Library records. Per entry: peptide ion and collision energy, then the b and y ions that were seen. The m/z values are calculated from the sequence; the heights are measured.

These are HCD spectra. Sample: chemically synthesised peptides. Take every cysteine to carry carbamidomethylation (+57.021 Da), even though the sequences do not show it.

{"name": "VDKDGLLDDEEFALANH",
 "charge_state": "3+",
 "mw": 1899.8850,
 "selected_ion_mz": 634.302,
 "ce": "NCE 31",
 "ms2": [[156.077,66.0,"y1"],[215.103,13.0,"b2"],[227.624,3.0,"y4++"],[263.143,3.0,"y5++"],[270.120,57.0,"y2"],[336.677,11.0,"y6++"],[341.157,82.0,"y3"],[343.198,3.0,"b3"],[371.211,2.0,"b7++"],[428.724,4.0,"b8++"],[454.241,87.0,"y4"],[458.225,10.0,"b4"],[486.238,12.0,"b9++"],[515.246,5.0,"b5"],[525.278,100.0,"y5"],[550.759,5.0,"b10++"],[615.280,5.0,"b11++"],[628.330,30.0,"b6"],[672.346,69.0,"y6"],[688.814,1.0,"b12++"],[741.414,17.0,"b7"],[801.389,24.0,"y7"],[843.902,2.0,"y15++"],[856.441,15.0,"b8"],[873.415,5.0,"b16++"],[901.416,3.0,"y16++"],[930.432,6.0,"y8"],[971.468,16.0,"b9"],[1045.458,4.0,"y9"],[1100.511,12.0,"b10"],[1160.485,5.0,"y10"],[1229.553,18.0,"b11"],[1376.622,1.0,"b12"],[1447.659,1.0,"b13"]]}

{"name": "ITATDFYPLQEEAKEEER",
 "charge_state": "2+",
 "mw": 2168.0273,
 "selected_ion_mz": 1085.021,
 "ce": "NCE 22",
 "ms2": [[175.119,7.0,"y1"],[433.204,8.0,"y3"],[502.251,8.0,"b5"],[562.247,10.0,"y4"],[649.319,7.0,"b6"],[679.333,9.0,"y11++"],[760.865,8.0,"y12++"],[761.379,13.0,"y6"],[812.383,28.0,"b7"],[834.399,46.0,"y13++"],[891.913,7.0,"y14++"],[942.437,13.0,"y15++"],[977.955,31.0,"y16++"],[1019.464,8.0,"y8"],[1028.479,16.0,"y17++"],[1357.659,100.0,"y11"],[1520.723,20.0,"y12"],[1667.791,12.0,"y13"]]}

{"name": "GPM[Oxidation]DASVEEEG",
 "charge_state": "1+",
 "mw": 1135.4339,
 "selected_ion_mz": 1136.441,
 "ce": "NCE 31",
 "ms2": [[302.117,29.0,"b3"],[417.144,100.0,"b4"],[488.181,89.0,"b5"],[575.213,44.0,"b6"],[674.281,30.0,"b7"],[803.324,19.0,"b8"],[932.367,20.0,"b9"]]}

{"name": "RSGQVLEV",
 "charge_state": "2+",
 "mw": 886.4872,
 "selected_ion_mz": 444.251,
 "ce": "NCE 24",
 "ms2": [[118.086,31.0,"y1"],[215.114,1.0,"b4++"],[244.140,2.0,"b2"],[247.129,17.0,"y2"],[264.648,12.0,"b5++"],[321.190,22.0,"b6++"],[360.213,5.0,"y3"],[385.711,11.0,"b7++"],[429.220,18.0,"b4"],[528.289,94.0,"b5"],[641.373,100.0,"b6"],[770.416,74.0,"b7"]]}

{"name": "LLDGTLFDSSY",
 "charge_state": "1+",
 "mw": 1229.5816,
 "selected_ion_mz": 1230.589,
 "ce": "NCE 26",
 "ms2": [[182.081,2.0,"y1"],[227.175,7.0,"b2"],[269.113,4.0,"y2"],[342.202,8.0,"b3"],[356.145,6.0,"y3"],[399.224,4.0,"b4"],[471.172,7.0,"y4"],[500.271,86.0,"b5"],[613.356,78.0,"b6"],[618.241,40.0,"y5"],[731.325,45.0,"y6"],[760.424,55.0,"b7"],[832.372,8.0,"y7"],[875.451,100.0,"b8"],[889.394,16.0,"y8"],[962.483,46.0,"b9"],[1004.421,24.0,"y9"],[1049.515,30.0,"b10"],[1117.505,6.0,"y10"]]}

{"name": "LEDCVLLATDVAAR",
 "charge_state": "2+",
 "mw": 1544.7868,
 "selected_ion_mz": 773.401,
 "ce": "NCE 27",
 "ms2": [[175.119,4.0,"y1"],[243.134,17.0,"b2"],[246.156,5.0,"y2"],[317.193,9.0,"y3"],[358.161,14.0,"b3"],[416.262,11.0,"y4"],[518.192,14.0,"b4"],[531.289,13.0,"y5"],[617.260,26.0,"b5"],[632.336,46.0,"y6"],[703.373,100.0,"y7"],[730.344,24.0,"b6"],[816.457,85.0,"y8"],[843.428,8.0,"b7"],[914.465,4.0,"b8"],[929.541,93.0,"y9"],[1015.513,1.0,"b9"],[1028.610,20.0,"y10"],[1188.641,7.0,"y11"],[1303.667,17.0,"y12"],[1432.710,1.0,"y13"]]}

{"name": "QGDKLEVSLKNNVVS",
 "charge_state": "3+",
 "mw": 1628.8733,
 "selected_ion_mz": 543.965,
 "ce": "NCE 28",
 "ms2": [[106.050,37.0,"y1"],[186.087,2.0,"b2"],[205.118,40.0,"y2"],[301.114,2.0,"b3"],[336.172,3.0,"b6++"],[385.706,5.0,"b7++"],[429.209,6.0,"b4"],[606.833,5.0,"b11++"],[660.367,5.0,"y6"],[663.854,91.0,"b12++"],[671.336,16.0,"b6"],[713.388,100.0,"b13++"],[762.923,11.0,"b14++"],[770.404,20.0,"b7"],[857.436,6.0,"b8"],[970.520,14.0,"b9"],[1098.615,3.0,"b10"]]}